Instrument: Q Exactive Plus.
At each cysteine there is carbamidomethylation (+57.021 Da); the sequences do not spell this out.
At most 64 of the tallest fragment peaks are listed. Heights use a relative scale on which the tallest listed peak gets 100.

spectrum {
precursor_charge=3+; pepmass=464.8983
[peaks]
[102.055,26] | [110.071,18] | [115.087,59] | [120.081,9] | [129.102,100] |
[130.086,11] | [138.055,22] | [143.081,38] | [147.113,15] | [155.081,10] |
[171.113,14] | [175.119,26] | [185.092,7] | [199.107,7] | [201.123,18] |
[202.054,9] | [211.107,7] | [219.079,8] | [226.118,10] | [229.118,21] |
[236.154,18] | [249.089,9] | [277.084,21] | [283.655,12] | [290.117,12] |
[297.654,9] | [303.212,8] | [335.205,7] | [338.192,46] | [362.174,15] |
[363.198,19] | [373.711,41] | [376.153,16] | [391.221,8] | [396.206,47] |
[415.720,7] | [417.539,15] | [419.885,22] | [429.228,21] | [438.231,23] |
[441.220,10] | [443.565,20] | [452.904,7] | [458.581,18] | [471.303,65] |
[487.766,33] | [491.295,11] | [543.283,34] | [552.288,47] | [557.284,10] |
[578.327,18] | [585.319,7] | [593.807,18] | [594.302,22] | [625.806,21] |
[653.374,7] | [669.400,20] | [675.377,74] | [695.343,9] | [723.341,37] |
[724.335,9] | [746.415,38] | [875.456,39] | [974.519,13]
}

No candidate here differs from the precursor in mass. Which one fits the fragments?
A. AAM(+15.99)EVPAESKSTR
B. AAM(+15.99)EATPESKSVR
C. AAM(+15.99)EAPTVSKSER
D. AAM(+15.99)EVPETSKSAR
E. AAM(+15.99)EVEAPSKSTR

Answer: E, AAM(+15.99)EVEAPSKSTR. The counts of b and y ions that match are 12 for A, 7 for B, 7 for C, 9 for D and 16 for E.

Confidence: 99%
Ion assignments: 675.377 = y6, 115.087 = a2, 552.288 = y10^2, 338.192 = y6^2, 373.711 = y7^2, 875.456 = y8, 746.415 = y7, 143.081 = b2, 543.283 = y10-18^2, 487.766 = y9^2, 102.055 = E immonium, 175.119 = y1, 438.231 = y8^2, 594.302 = y11-64^2 isotope, 277.084 = internal M(+15.99)E, 429.228 = y8-18^2, 625.806 = y11^2, 229.118 = internal EV, 443.565 = precursor-64^3, 363.198 = y3, 201.123 = internal EV-28, 578.327 = y5, 593.807 = y11-64^2, 376.153 = internal M(+15.99)EV, 417.539 = y11^3, 974.519 = y9, 290.117 = b3, 491.295 = y4, 226.118 = b3-64, 441.220 = y12^3, 249.089 = internal M(+15.99)E-28, 219.079 = internal AM(+15.99), 185.092 = internal PS, 211.107 = internal EV-18